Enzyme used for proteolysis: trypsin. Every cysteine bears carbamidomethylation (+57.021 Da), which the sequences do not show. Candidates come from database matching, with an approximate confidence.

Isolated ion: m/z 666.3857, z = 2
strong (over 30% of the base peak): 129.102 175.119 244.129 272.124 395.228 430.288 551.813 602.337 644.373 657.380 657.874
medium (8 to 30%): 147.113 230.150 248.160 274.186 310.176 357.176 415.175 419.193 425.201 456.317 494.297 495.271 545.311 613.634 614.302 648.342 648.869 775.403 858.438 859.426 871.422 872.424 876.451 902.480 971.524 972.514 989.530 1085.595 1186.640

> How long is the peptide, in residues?
It has 11 residues.

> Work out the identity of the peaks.
175.119: y1
274.186: y2
430.288: y3
545.311: y4
775.403: y6
876.451: y7
989.530: y8
495.271: y8++
551.813: y9++
602.337: y10++
230.150: b2
456.317: b4
902.480: b8
858.438: y7-H2O
859.426: y7-NH3
971.524: y8-H2O
972.514: y8-NH3
1085.595: y9-NH3
1186.640: y10-NH3
657.380: prec-H2O++
657.874: prec-NH3++

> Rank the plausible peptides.
KTILTTEDRVR
Match confidence: near certain, 99%

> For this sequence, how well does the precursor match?
m/z calculated: 666.3857. Resulting error: 0.0 ppm.

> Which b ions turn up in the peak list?
b2, b4 and b8.

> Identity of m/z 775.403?
The peak at m/z 775.403 belongs to y6, i.e. the last 6 residues (TEDRVR), charge 1+.

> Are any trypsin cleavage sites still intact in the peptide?
Missed cleavage count: 2; located after K1 and R9.